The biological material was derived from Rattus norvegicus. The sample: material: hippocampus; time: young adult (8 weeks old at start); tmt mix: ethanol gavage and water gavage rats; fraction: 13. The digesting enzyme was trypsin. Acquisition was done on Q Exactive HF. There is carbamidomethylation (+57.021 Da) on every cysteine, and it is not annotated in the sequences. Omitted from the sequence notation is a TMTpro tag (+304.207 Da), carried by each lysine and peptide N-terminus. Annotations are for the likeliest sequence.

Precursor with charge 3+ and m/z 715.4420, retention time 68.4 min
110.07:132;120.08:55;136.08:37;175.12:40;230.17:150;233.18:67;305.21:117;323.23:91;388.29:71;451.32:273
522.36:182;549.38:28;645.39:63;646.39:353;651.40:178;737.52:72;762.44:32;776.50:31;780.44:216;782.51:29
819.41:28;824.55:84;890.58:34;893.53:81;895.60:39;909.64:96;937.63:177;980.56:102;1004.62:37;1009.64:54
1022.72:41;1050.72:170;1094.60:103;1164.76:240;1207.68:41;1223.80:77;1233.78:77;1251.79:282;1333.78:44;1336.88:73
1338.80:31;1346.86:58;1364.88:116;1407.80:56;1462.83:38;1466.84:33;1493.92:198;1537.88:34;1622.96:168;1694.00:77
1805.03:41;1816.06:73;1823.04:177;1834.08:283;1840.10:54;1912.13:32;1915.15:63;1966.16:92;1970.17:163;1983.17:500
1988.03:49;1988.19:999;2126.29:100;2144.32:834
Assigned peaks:
  451.32 y1
  522.36 y2
  651.40 y3
  780.44 y4
  893.53 y5
  980.56 y6
  1094.60 y7
  1207.68 y8
  1407.80 y10
  737.52 b1
  824.55 b2
  937.63 b3
  1050.72 b4
  1164.76 b5
  1251.79 b6
  1364.88 b7
  1493.92 b8
  1622.96 b9
  1694.00 b10
  762.44 y4-H2O
  1233.78 b6-H2O
  1346.86 b7-H2O
  909.64 a3
  1022.72 a4
  1223.80 a6
  1336.88 a7
  2144.32 p
  305.21 whole tag
Best hit: KSLLNSLEEAK
Chance of being right: 99%
PTMs: only the fixed ones; Elemental formula: C77[13C]21H169N17[15N]6O28; Calculated monoisotopic mass: 2143.3034 Da; Protein match: Clusterin (Clu, P05371); Order not shown by the fragments: none